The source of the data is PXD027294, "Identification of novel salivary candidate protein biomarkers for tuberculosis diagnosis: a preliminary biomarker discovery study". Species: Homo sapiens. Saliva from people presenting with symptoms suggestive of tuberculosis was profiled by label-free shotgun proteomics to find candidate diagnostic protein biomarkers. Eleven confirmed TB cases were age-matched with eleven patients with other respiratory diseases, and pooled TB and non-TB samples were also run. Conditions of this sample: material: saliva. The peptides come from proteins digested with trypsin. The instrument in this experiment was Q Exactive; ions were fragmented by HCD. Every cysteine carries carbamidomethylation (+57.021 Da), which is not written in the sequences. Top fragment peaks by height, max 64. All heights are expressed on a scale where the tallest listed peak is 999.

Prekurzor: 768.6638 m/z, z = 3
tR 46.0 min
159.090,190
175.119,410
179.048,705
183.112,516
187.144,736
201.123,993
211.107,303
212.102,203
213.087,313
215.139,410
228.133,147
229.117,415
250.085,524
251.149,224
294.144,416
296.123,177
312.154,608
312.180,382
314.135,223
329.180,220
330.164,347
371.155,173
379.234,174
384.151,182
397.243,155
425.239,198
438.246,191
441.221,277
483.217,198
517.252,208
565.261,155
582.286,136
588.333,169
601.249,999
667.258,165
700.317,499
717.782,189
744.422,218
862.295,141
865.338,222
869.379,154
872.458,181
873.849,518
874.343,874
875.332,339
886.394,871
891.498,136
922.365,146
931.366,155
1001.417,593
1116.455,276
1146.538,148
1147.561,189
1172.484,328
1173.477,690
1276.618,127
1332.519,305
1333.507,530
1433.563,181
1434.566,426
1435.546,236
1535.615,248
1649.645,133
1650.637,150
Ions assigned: 175.119 is y1 +R | 312.180 is y2 +H | 441.221 is y3 +E | 601.249 is y4 +C | 700.317 is y5 +V | 886.394 is y6 +W | 1001.417 is y7 +D | 1116.455 is y8 +N[+0.9840] | 1173.477 is y9 +G | 1333.507 is y10 +C | 667.258 is y10^2 | 1434.566 is y11 +T | 717.782 is y11^2 | 1535.615 is y12 +T | 1650.637 is y13 +D | 874.343 is y14^2 +P | 931.366 is y15^2 +N | 229.117 is b2 +EV | 330.164 is b3 +T | 869.379 is y6-17 | 865.338 is y14-18^2 | 922.365 is y15-18^2 | 211.107 is b2-18 | 312.154 is b3-18 | 425.239 is b4-18 | 201.123 is a2 | 187.144 is int TI-28 | 212.102 is int NP | 213.087 is int PD | 215.139 is int TI | 228.133 is int IN | 296.123 is int PDT-18 | 314.135 is int PDT | 329.180 is int TIN | 159.090 is immonium W
ID: EVTINPDTTCGN[+0.9840]DWVCEHR
Estimated probability: 99%
Mods: deamidation on N12 | Molecular formula: C94H142N28O36S2 | Precursor error: +4.9 ppm | Intensity explained: 65% | Cleavages seen: 17 of 18 | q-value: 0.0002 | Residues whose order the peaks leave open: E1-V2